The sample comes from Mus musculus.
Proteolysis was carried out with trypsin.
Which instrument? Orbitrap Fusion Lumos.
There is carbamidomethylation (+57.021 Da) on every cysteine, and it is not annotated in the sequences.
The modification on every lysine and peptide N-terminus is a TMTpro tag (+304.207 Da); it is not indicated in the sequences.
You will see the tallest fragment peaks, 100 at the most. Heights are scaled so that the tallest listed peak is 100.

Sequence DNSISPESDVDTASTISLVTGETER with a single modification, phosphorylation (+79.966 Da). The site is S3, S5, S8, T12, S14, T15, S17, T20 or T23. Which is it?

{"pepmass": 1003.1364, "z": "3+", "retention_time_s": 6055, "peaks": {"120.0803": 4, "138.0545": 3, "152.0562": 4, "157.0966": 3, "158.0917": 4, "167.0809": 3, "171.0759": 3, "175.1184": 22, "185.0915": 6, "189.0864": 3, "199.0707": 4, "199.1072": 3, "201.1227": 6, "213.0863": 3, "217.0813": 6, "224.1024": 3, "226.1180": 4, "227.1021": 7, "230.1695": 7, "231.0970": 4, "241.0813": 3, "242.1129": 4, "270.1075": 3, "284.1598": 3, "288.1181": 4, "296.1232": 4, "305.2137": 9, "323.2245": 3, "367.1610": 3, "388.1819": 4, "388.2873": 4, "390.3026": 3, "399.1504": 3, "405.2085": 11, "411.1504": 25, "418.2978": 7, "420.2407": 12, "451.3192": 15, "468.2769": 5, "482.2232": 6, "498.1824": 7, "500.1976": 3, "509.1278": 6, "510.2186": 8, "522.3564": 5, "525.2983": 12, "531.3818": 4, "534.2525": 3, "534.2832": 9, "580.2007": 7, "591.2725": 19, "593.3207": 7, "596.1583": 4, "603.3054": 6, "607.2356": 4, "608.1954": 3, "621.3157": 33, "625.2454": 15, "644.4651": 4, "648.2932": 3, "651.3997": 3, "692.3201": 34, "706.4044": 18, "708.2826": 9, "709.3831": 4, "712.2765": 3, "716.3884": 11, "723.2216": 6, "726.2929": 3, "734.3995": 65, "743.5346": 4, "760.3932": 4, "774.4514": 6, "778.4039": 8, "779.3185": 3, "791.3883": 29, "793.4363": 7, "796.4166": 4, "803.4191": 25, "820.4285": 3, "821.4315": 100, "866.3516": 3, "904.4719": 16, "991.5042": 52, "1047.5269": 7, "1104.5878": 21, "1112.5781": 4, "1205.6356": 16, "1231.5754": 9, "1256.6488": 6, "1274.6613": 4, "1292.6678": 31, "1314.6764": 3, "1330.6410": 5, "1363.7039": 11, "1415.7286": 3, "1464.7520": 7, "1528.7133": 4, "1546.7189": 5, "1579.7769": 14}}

With the modification at S8, the peptide reads DNSISPES(ph)DVDTASTISLVTGETER. S8 fits b_5 at 821.4315 and b_7 at 1047.5269; the alternative, S5, fails to. The site that agrees with y_14 at 1464.7520 and y_15 at 1579.7769 is S8 and not T12. It is S8, and not S3, that fits b_3 at 621.3157, b_4 at 734.3995 and b_5 at 821.4315.

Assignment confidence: 99%
Fragment matches:
175.1184  y_1
405.2085  y_3
534.2525  y_4
591.2725  y_5
692.3201  y_6
791.3883  y_7
904.4719  y_8
991.5042  y_9
1104.5878  y_10
1205.6356  y_11
1292.6678  y_12
1363.7039  y_13
1464.7520  y_14
1579.7769  y_15
420.2407  b_1
534.2832  b_2
621.3157  b_3
734.3995  b_4
821.4315  b_5
1047.5269  b_7
158.0917  y_1-17
388.1819  y_3-17
1274.6613  y_12-18
603.3054  b_3-18
716.3884  b_4-18
803.4191  b_5-18
1231.5754  b_9-98
1330.6410  b_10-98
1546.7189  b_12-98
593.3207  a_3
706.4044  a_4
793.4363  a_5
157.0966  int SP-28
167.0809  int SP-18
171.0759  int ST-18
185.0915  int SP
189.0864  int ST
199.0707  int DT-18
199.1072  int PE-28
201.1227  int SI
213.0863  int ET-18
217.0813  int DT
227.1021  int PE
231.0970  int ET
270.1075  int DTA-18
288.1181  int DTA
509.1278  int PES(ph)D
608.1954  int PES(ph)DV
723.2216  int PES(ph)DVD
305.2137  whole tag